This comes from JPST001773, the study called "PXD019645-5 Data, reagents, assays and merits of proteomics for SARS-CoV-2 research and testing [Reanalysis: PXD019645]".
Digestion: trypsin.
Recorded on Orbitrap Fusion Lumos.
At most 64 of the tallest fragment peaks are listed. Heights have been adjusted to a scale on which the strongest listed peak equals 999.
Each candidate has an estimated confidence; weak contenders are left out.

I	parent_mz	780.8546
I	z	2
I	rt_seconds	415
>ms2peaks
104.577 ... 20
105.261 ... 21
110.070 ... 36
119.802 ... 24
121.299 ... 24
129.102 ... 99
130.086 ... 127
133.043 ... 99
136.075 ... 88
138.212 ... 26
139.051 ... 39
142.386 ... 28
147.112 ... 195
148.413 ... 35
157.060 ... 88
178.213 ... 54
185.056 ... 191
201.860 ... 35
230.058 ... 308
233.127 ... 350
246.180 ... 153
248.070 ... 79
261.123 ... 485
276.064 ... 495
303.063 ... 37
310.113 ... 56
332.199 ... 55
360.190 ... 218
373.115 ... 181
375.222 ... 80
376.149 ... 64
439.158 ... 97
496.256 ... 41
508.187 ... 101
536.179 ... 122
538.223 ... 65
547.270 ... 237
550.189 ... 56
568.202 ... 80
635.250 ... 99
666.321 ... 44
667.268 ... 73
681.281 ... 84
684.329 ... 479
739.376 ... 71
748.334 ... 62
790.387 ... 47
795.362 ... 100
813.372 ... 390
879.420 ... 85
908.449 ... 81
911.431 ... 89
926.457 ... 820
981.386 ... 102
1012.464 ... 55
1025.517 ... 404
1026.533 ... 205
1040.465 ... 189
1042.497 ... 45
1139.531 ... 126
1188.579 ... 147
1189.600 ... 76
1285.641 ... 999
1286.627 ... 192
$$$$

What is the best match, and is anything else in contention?
C(+57.02)DPYVLEHGDEVK (99%)

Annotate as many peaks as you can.
y1 +K at 147.11 | y2 +V at 246.18 | y3 +E at 375.22 | y5 +GD at 547.27 | y6 +H at 684.33 | y7 +E at 813.37 | y8 +L at 926.46 | y9 +V at 1025.52 | y10 +Y at 1188.58 | y11 +P at 1285.64 | b2 +C(+57.02)D at 276.06 | b3 +P at 373.12 | b4 +Y at 536.18 | b5 +V at 635.25 | b6 +L at 748.33 | y1-H2O at 129.10 | y1-NH3 at 130.09 | y6-H2O at 666.32 | y7-H2O at 795.36 | y8-H2O at 908.45 | a1 at 133.04 | a2 at 248.07 | a4 at 508.19 | PY-CO internal at 233.13 | PY internal at 261.12 | HGD internal at 310.11 | PYV internal at 360.19 | DPY internal at 376.15 | EHGD internal at 439.16 | PYVLEH internal at 739.38 | Imm-H at 110.07 | Imm-Y at 136.08

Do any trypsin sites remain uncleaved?
None were missed.

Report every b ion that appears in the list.
b2, b3, b4, b5 and b6.